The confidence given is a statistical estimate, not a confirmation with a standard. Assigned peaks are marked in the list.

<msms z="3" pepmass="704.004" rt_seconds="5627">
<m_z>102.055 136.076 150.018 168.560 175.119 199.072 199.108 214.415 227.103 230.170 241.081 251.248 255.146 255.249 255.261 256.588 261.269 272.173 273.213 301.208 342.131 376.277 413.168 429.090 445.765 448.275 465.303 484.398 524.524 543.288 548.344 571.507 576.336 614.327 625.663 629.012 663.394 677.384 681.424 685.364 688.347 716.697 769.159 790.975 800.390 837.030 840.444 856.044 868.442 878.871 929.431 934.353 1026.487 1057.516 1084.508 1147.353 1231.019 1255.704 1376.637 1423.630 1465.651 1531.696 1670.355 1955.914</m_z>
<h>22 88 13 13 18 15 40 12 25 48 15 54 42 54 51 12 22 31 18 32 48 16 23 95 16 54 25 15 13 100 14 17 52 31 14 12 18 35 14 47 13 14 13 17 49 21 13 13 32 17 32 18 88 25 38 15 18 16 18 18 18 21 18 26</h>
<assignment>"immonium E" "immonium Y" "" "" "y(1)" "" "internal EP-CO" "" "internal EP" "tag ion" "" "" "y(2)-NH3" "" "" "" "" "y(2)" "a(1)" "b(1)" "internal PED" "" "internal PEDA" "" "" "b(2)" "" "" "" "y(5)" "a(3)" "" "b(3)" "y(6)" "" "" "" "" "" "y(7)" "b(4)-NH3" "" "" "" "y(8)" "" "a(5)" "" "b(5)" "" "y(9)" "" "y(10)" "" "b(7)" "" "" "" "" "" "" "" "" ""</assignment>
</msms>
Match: [TMT6plex]-AFQEYSEPEDAAPSSPR
Reliability: high, 99%
Alternatives: none
Theoretical neutral mass: 2108.9854 Da; Intensity explained: 54%; Backbone bonds with an ion: 12 of 16; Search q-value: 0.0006; Neutral mass: 2108.990 Da; Order not fixed by the main ion series: E4-Y5, S6-E7, P13-S15

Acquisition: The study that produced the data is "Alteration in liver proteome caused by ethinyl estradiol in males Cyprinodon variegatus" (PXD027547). The sample was taken from Cyprinodon variegatus. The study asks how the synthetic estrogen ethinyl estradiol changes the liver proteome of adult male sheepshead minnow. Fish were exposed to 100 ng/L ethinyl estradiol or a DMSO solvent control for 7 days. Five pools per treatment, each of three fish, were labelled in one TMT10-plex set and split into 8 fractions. Conditions of this sample: run type: fraction series; material: liver; sex: male; TMT mix: 5 ethinyl estradiol 100 ng/L pools and 5 solvent control (DMSO) pools; time: 7 days exposure. The peptides result from digestion with trypsin. The experiment used LTQ Orbitrap Elite as its mass spectrometer.